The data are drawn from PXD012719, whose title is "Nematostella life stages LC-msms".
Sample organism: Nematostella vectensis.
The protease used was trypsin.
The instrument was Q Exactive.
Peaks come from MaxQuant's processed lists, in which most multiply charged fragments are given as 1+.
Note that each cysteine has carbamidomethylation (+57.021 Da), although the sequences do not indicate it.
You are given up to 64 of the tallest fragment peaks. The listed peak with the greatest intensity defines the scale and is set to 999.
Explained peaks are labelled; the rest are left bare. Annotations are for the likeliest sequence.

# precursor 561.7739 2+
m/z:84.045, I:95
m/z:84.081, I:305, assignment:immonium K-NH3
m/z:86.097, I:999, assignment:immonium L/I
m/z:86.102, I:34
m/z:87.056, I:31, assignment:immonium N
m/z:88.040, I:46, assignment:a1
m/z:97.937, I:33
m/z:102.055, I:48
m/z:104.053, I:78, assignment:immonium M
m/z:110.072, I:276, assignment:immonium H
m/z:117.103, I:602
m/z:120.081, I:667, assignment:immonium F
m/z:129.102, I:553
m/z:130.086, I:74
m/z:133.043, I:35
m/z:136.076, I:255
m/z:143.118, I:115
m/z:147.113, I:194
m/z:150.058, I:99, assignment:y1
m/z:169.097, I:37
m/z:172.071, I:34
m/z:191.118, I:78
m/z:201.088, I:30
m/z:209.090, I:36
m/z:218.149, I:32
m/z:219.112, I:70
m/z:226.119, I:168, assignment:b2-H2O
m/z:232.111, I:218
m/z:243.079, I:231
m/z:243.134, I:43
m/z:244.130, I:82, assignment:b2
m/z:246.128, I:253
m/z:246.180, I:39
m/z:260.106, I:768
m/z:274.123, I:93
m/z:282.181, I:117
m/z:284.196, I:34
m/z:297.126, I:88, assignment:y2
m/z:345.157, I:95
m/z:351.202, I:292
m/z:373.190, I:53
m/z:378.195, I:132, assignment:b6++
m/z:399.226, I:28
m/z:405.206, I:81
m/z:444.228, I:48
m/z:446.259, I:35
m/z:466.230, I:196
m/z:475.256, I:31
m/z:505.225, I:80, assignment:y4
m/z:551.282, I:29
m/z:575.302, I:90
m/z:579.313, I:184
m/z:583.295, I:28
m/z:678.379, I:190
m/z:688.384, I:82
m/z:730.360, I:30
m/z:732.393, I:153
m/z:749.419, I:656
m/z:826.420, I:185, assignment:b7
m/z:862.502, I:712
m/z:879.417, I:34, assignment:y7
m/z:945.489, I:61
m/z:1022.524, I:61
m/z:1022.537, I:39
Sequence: DKNFLHAFM
Certainty: 40%
Observed mass: 1121.533 Da